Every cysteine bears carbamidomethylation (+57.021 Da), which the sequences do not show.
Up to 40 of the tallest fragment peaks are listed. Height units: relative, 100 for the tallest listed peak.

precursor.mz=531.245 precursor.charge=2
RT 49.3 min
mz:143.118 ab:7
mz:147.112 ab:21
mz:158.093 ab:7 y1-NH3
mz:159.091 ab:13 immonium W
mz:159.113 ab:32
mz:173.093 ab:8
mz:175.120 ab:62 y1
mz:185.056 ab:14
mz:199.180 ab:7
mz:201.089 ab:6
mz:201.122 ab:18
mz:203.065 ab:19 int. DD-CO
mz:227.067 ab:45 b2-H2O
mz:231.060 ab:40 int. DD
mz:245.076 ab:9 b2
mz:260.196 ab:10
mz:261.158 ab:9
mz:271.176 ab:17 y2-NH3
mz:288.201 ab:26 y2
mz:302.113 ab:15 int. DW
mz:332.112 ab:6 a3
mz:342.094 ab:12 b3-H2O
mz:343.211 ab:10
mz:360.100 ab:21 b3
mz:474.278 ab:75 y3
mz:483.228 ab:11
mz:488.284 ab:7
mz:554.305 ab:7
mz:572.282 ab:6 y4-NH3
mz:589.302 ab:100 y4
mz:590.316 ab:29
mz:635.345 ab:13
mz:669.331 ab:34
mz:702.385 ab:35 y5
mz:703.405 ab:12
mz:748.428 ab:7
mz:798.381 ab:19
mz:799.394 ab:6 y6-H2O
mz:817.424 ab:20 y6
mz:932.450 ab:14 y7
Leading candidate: [+42.0106]-SDDIDWLR (prob. 90%)
Mods: acetylation on the N-terminus; Bond coverage: 7 of 7; Measured neutral mass: 1060.475 Da

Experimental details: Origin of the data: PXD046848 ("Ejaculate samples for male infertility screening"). The specimen is from Homo sapiens. The sample: material: spermatozoa; clinical group: healthy normozoospermic fertile. The peptides result from digestion with trypsin. For these measurements the instrument was Q Exactive HF.